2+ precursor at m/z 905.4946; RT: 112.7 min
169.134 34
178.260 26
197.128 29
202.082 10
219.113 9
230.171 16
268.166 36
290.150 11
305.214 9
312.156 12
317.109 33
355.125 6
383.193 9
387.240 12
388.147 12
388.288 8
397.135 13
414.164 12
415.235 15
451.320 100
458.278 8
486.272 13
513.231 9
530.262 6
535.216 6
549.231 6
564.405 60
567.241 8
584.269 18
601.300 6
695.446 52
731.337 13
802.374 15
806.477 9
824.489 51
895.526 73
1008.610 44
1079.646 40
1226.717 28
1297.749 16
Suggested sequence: SNDPVAFALAEMLK[+304.2071] [confident, 99%]
Precursor error: +4.4 ppm; Backbone bonds with an ion: 12 of 13; Protein: Tropomodulin-1 (Tmod1, P49813); Organism: Mus musculus; Residues the ladder does not order: S1-N2
Fragment assignments:
mz,ion
169.134,internal-PV-CO
197.128,internal-PV
202.082,b2
219.113,internal-AF
268.166,internal-PVA
290.150,internal-AFA
305.214,cleaved tag
312.156,internal-DPV
317.109,b3
383.193,internal-DPVA
397.135,b4-NH3
414.164,b4
415.235,internal-PVAF
451.320,y1
486.272,internal-PVAFA
513.231,b5
564.405,y2
567.241,b6-NH3
584.269,b6
695.446,y3
731.337,b7
802.374,b8
806.477,y4-H2O
824.489,y4
895.526,y5
1008.610,y6
1079.646,y7
1226.717,y8
1297.749,y9

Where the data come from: Species of origin: Mus musculus. Recorded for this sample: material: heart. Digest: trypsin. Precursors were fragmented using HCD; instrument: Orbitrap Fusion Lumos.